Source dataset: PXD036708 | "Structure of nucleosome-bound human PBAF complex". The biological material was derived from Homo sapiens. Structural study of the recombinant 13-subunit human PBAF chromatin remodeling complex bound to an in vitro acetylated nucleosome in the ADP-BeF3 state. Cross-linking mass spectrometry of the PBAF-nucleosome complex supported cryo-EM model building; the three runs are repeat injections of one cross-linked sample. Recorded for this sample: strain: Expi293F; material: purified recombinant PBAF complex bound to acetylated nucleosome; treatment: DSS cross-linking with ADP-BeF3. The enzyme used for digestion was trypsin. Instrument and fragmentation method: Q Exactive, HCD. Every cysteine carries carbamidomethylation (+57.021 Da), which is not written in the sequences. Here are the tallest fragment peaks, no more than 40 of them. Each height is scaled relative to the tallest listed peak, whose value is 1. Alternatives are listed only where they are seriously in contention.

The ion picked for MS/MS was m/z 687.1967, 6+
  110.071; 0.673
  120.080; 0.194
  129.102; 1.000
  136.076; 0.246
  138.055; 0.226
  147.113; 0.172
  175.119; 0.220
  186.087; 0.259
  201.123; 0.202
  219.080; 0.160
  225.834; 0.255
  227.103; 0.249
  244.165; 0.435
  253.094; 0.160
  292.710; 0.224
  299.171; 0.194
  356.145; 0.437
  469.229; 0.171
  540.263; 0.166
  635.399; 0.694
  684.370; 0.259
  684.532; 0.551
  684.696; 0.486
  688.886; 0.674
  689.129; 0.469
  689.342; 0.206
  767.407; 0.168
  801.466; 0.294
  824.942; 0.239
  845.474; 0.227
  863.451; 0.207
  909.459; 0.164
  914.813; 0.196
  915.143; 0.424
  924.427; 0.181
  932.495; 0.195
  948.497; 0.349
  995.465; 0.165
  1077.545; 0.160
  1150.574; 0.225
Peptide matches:
1. KKEIIQDVTLHDLDVANARPQGGQDILSMMGQLMKPK: 0.90
Calculated mass: 4117.1486 Da | Mass error: -2.9 ppm | Explained intensity: 51% | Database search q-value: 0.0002 | Protein match: RuvB-like 1 (RUVBL1, Q9Y265) | Residues: 231-267 | Order not fixed by the main ion series: E3-D14, V15-A16, N17-D25, S28-M29, G31-K35
Ions assigned: 129.102: b(2)^2, 688.886: y(12)^2, 110.071: immonium H, 684.532: parent-NH3^6 13C, 684.696: parent-NH3^6 13C2, 244.165: y(2), 915.143: b(25)^3 13C, 801.466: y(7), 684.370: parent-NH3^6, 824.942: b(14)^2, 1150.574: y(10), 914.813: b(25)^3, 932.495: y(8), 299.171: int. GQL, 147.113: y(1), 767.407: y(21)^3